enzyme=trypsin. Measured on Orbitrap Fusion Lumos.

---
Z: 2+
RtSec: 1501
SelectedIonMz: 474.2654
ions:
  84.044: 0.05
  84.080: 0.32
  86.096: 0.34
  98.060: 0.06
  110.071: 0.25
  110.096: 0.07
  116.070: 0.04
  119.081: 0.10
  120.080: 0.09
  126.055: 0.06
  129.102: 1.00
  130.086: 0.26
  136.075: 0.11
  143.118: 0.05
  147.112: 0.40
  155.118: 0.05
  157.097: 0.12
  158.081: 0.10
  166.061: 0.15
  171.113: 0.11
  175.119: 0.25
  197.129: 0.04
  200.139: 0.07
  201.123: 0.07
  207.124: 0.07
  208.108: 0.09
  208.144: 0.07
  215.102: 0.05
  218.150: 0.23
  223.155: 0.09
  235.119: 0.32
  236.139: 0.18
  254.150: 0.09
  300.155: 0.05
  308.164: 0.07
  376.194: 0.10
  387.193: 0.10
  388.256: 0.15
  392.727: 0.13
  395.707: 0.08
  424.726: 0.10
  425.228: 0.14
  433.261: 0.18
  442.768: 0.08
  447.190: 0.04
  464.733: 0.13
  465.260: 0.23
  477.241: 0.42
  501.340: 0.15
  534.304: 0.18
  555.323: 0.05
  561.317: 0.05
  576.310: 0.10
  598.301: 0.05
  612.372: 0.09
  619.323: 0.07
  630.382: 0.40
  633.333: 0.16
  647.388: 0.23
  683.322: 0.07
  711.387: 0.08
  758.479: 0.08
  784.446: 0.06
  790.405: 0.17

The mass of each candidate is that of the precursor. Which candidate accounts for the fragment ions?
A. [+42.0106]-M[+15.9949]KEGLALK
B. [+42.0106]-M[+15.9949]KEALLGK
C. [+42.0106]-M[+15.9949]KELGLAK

C - [+42.0106]-M[+15.9949]KELGLAK.

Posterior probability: 90%
What each peak is:
129.102	y1-18
630.382	y6
147.112	y1
86.096	immonium L/I
84.080	immonium K-17
130.086	y1-17
218.150	y2
465.260	p-18(2+)
388.256	y4
501.340	y5
254.150	b2-64
612.372	y6-18
758.479	y7
200.139	y2-18
201.123	y2-17
300.155	int(ELG)
84.044	immonium E-18
447.190	b3